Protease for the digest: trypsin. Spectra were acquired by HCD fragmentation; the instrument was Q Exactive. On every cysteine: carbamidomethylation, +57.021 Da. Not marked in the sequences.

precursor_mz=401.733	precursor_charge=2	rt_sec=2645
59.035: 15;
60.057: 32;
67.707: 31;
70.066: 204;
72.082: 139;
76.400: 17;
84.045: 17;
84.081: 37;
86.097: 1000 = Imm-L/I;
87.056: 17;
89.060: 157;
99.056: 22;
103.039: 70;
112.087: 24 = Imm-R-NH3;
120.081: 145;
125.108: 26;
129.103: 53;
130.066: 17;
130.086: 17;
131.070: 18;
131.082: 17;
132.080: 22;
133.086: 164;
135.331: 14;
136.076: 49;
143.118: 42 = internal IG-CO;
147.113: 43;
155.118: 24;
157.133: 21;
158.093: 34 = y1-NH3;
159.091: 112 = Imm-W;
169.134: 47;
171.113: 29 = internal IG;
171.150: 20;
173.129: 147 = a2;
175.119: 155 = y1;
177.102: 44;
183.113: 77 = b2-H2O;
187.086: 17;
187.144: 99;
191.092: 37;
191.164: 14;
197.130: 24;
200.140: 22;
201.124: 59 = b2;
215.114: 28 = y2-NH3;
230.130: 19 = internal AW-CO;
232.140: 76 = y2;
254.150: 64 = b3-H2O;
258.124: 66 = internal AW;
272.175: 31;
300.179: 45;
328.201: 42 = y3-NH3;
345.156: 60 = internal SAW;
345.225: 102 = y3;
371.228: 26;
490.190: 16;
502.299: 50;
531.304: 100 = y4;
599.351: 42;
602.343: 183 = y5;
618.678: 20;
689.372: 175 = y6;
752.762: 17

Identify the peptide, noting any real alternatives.
LSAWIGR (99%)